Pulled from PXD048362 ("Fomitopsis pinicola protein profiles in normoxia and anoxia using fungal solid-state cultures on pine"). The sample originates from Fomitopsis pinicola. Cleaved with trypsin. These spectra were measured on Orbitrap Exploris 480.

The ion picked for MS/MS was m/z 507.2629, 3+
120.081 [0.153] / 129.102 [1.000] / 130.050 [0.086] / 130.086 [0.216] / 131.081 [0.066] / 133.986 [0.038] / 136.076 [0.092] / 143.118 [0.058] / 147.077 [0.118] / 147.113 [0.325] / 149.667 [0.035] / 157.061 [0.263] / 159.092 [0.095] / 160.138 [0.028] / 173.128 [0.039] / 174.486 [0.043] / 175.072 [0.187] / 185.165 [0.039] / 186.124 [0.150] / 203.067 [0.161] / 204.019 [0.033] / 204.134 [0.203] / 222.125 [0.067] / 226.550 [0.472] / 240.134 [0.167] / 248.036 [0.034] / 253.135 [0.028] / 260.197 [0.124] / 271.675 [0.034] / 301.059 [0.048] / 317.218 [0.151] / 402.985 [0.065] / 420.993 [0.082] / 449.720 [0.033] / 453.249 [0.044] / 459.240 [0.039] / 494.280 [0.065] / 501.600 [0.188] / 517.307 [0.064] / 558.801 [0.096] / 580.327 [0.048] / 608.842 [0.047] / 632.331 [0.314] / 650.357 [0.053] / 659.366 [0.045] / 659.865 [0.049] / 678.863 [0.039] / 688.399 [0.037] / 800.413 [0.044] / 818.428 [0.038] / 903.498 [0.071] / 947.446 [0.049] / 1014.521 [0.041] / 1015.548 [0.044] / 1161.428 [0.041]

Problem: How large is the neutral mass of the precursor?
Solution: In daltons, 1518.767, from (m/z − 1.00728) × 3.

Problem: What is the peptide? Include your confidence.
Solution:
1) SDTGKQSQEWLLK [0.99]

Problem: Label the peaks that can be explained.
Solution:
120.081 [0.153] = unassigned / 129.102 [1.000] = y1-H2O / 130.050 [0.086] = unassigned / 130.086 [0.216] = y1-NH3 / 131.081 [0.066] = unassigned / 133.986 [0.038] = unassigned / 136.076 [0.092] = unassigned / 143.118 [0.058] = unassigned / 147.077 [0.118] = unassigned / 147.113 [0.325] = y1 / 149.667 [0.035] = unassigned / 157.061 [0.263] = unassigned / 159.092 [0.095] = immonium W / 160.138 [0.028] = unassigned / 173.128 [0.039] = unassigned / 174.486 [0.043] = unassigned / 175.072 [0.187] = a2 / 185.165 [0.039] = unassigned / 186.124 [0.150] = unassigned / 203.067 [0.161] = b2 / 204.019 [0.033] = unassigned / 204.134 [0.203] = unassigned / 222.125 [0.067] = unassigned / 226.550 [0.472] = unassigned / 240.134 [0.167] = unassigned / 248.036 [0.034] = unassigned / 253.135 [0.028] = unassigned / 260.197 [0.124] = y2 / 271.675 [0.034] = y4-NH3++ / 301.059 [0.048] = unassigned / 317.218 [0.151] = unassigned / 402.985 [0.065] = unassigned / 420.993 [0.082] = unassigned / 449.720 [0.033] = unassigned / 453.249 [0.044] = unassigned / 459.240 [0.039] = unassigned / 494.280 [0.065] = unassigned / 501.600 [0.188] = unassigned / 517.307 [0.064] = unassigned / 558.801 [0.096] = unassigned / 580.327 [0.048] = y9++ / 608.842 [0.047] = y10++ / 632.331 [0.314] = unassigned / 650.357 [0.053] = y11-H2O++ / 659.366 [0.045] = y11++ / 659.865 [0.049] = y11++ isotope / 678.863 [0.039] = unassigned / 688.399 [0.037] = y5 / 800.413 [0.044] = unassigned / 818.428 [0.038] = unassigned / 903.498 [0.071] = y7 / 947.446 [0.049] = unassigned / 1014.521 [0.041] = y8-NH3 / 1015.548 [0.044] = unassigned / 1161.428 [0.041] = unassigned